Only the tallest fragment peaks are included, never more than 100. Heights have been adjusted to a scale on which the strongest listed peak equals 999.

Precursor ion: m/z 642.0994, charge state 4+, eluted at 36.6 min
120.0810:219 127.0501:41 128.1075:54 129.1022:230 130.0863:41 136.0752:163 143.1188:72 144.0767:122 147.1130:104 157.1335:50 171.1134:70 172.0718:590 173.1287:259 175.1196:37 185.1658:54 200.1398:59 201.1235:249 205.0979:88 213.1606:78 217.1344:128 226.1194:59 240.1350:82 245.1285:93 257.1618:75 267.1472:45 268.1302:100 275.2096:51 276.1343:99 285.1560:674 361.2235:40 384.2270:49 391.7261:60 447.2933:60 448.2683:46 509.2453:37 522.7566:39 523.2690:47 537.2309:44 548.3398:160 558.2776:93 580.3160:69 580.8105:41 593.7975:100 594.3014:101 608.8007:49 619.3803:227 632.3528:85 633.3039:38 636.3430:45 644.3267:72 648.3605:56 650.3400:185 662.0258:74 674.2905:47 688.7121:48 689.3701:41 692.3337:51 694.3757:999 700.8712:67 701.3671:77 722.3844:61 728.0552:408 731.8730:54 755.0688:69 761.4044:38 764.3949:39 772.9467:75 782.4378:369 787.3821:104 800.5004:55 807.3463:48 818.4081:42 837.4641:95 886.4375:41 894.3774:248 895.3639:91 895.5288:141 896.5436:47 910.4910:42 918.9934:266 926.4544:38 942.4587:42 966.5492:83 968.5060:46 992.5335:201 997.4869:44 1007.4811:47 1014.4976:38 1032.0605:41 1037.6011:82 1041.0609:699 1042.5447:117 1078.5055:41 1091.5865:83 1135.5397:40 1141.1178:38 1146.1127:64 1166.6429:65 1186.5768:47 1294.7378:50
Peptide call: NGIVTPFYEHLKEAALYATTAKK
Reliability: almost certain
Molecular formula: C119H185N29O34; Calculated mass: 2564.3639 Da; Intensity explained: 71%; Bond coverage: 19 of 22; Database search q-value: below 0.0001; Protein: DUF4301 domain-containing protein (Celly_1009, F0RE76); Organism: Cellulophaga lytica; Stretches of unproven order: N1-G2, H10-L11, T20-A21
Ions assigned:
147.1130 → y1
275.2096 → y2
447.2933 → y4
548.3398 → y5
619.3803 → y6
782.4378 → y7
391.7261 → y7 2+
895.5288 → y8
448.2683 → y8 2+
966.5492 → y9
1037.6011 → y10
1166.6429 → y11
1294.7378 → y12
772.9467 → y14 2+
837.4641 → y15 2+
918.9934 → y16 2+
992.5335 → y17 2+
662.0258 → y17 3+
1041.0609 → y18 2+
694.3757 → y18 3+
1091.5865 → y19 2+
728.0552 → y19 3+
1141.1178 → y20 2+
172.0718 → b2
285.1560 → b3
384.2270 → b4
764.3949 → b21 3+
129.1022 → y1-H2O
130.0863 → y1-NH3
910.4910 → y16-NH3 2+
1032.0605 → y18-H2O 2+
267.1472 → b3-H2O
268.1302 → b3-NH3
144.0767 → a2
257.1618 → a3
143.1188 → internal GI-CO
171.1134 → internal GI
173.1287 → internal VT-CO
185.1658 → internal IV-CO
200.1398 → internal AK
201.1235 → internal VT
213.1606 → internal IV
217.1344 → internal PF-CO
245.1285 → internal PF
674.2905 → internal PFYEH
787.3821 → internal PFYEHL
120.0810 → immonium F
136.0752 → immonium Y

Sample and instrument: Species listed for the study: Cellulophaga lytica and Pseudosulfitobacter pseudonitzschiae. Sample conditions: material: cells from agar colonies; medium: RMAR agar (1.2% agar). The peptides result from digestion with trypsin. MS instrument: Orbitrap Exploris 480 | fragmentation: HCD.